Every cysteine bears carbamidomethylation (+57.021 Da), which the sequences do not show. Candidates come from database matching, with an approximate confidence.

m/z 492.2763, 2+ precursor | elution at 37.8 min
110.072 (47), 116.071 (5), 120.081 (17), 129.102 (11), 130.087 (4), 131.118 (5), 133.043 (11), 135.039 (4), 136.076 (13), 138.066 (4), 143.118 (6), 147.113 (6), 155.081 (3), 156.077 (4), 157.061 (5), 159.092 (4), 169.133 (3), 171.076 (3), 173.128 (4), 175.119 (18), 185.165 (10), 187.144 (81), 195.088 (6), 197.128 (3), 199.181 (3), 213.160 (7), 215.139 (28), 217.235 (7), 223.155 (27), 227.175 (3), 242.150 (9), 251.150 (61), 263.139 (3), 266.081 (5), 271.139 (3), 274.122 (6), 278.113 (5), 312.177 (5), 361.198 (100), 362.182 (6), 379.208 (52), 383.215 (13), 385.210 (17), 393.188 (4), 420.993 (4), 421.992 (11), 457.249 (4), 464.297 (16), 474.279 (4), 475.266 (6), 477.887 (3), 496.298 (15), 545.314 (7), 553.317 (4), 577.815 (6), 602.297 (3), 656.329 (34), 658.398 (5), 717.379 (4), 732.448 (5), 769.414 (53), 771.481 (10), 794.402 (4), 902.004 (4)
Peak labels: y1+ = 175.119, y2+ = 312.177, y3+ = 383.215, y4+ = 496.298, y5+ = 656.329, y6+ = 769.414, y6++ = 385.210, b2+ = 215.139, b2-H2O+ = 197.128, a2+ = 187.144, immonium H = 110.072, immonium C(cam) = 133.043
What it could be:
1. TILCIAHR, 0.99
Mods: only the fixed ones
Elemental formula: C42H74N14O11S
Bonds covered: 6 of 7
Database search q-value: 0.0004
From protein: Abc transporter (A0A0F7SHN7)
Organism: Phaffia rhodozyma
Neutral mass: 982.538 Da

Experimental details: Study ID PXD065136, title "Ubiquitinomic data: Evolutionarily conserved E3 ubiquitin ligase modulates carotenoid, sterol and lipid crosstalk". The sample was taken from Phaffia rhodozyma. Conditions of this sample: strain: CBS 6938; genotype: wild type; material: cells; time: 12 h culture; extract: K-ε-GG ubiquitin remnant peptide enrichment. Peptides were produced with trypsin as the protease. The peptide ions were fragmented by HCD; the mass spectrometer was Q Exactive HF-X.